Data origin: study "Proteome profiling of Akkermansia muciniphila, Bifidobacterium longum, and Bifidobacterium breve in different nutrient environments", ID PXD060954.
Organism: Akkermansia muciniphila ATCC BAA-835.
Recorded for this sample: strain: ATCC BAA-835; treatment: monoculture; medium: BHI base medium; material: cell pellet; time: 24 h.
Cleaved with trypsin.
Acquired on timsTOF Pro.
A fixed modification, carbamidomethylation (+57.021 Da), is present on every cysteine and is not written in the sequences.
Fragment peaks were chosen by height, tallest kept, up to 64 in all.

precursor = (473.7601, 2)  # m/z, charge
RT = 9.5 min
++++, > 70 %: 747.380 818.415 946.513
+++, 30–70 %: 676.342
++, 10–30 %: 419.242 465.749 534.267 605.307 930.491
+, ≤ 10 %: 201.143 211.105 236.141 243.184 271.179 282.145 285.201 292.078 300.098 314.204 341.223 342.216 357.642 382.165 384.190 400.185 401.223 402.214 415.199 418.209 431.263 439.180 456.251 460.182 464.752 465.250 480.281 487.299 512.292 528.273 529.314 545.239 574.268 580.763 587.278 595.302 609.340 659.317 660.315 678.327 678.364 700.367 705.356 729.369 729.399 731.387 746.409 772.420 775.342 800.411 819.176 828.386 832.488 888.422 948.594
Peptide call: KAAAADMLR
Assignment confidence: 99%
Alternative assignments: nothing close
Mods: none
Elemental formula: C39H71N13O12S
Monoisotopic mass: 945.5066 Da
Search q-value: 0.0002
Protein: ATP-dependent Clp protease ATP-binding subunit ClpX (clpX, B2UQZ1)
Position in protein: 78-86
Neutral mass: 945.506 Da
Residues whose order the peaks leave open: L8-R9
Peaks accounted for:
- 243.184: a3
- 271.179: b3
- 342.216: b4
- 402.214: y3-NH3
- 419.242: y3
- 464.752: parent-H2O^2
- 465.250: parent-NH3^2
- 528.273: b6
- 534.267: y4
- 605.307: y5
- 659.317: b7
- 676.342: y6
- 729.369: y7-H2O
- 747.380: y7
- 800.411: y8-H2O
- 818.415: y8
- 946.513: parent